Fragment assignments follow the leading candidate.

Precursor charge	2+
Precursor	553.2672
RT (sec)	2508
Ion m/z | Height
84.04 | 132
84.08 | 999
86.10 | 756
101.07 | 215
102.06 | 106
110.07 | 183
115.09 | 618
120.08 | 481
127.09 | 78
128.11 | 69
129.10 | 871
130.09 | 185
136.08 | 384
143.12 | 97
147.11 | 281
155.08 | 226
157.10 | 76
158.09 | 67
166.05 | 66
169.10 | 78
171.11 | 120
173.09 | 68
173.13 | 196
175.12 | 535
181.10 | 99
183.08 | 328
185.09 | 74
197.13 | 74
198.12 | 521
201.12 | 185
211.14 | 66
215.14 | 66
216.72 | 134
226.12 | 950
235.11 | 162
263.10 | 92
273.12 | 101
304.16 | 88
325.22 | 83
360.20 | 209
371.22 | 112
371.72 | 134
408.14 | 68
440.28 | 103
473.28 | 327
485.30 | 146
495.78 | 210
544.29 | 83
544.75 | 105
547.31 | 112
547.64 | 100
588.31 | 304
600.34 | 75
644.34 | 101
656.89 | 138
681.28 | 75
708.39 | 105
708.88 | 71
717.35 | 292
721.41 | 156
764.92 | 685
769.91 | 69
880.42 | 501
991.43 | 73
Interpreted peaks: 175.12 y1; 360.20 y3; 473.28 y4; 588.31 y5; 717.35 y6; 880.42 y7; 226.12 b2; 158.09 y1-NH3; 198.12 a2; 544.75 precursor-NH3++; 408.14 internal-YED; 84.04 immonium E-H2O; 86.10 immonium L/I; 101.07 immonium Q; 102.06 immonium E; 136.08 immonium Y
Leading candidate: [Delta:H(2)C(2)]-AQYEDIANR
Match confidence: probable, 85%
Modified residues: an acetaldehyde adduct on the N-terminus; Calculated monoisotopic mass: 1104.5200 Da; Mass error: -0.1 ppm; Cleavages seen: 6 of 8; Precursor neutral mass: 1104.520 Da; Order not shown by the fragments: A1-Q2, A7-N8

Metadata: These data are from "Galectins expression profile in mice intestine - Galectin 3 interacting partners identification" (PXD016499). Organism of origin: Mus musculus. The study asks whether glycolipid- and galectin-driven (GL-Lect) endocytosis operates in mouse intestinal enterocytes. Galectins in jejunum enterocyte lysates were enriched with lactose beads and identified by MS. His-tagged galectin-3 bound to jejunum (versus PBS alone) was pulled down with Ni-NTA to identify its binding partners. The sample was digested using trypsin. Acquired with HCD fragmentation.